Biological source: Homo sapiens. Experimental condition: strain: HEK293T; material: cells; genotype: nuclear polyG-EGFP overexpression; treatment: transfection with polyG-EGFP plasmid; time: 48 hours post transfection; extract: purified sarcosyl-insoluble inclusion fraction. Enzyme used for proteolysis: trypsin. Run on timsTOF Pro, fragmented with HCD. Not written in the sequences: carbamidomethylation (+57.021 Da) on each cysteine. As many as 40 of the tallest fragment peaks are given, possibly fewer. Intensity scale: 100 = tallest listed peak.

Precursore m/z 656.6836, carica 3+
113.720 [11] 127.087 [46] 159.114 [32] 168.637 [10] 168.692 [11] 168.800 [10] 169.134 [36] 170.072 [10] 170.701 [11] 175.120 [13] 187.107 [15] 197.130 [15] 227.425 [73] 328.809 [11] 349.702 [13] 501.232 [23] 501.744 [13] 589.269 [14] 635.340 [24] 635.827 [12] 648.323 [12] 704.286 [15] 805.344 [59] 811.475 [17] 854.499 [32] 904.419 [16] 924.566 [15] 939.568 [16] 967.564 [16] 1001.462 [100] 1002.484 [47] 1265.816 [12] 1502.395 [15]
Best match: QRELK(+43.01)VGIPVTDENGNR
Confidence in the match: highly likely, 85%
Other possibilities: none of these [less likely, 15%]
Monoisotopic mass: 1967.0185 Da
Error: +5.3 ppm
Explained intensity: 49%
Protein match: Sideroflexin-1 (SFXN1, Q9H9B4)
Protein positions: 198-214
Protein's organism: Homo sapiens
Interpreted peaks:
169.134: internal-PV-28
175.120: y1
197.130: internal-PV
349.702: b5^2+
501.232: y9^2+
589.269: y5
635.827: y12^2+
704.286: y6
805.344: y7
854.499: b7
904.419: y8
939.568: a8
967.564: b8
1001.462: y9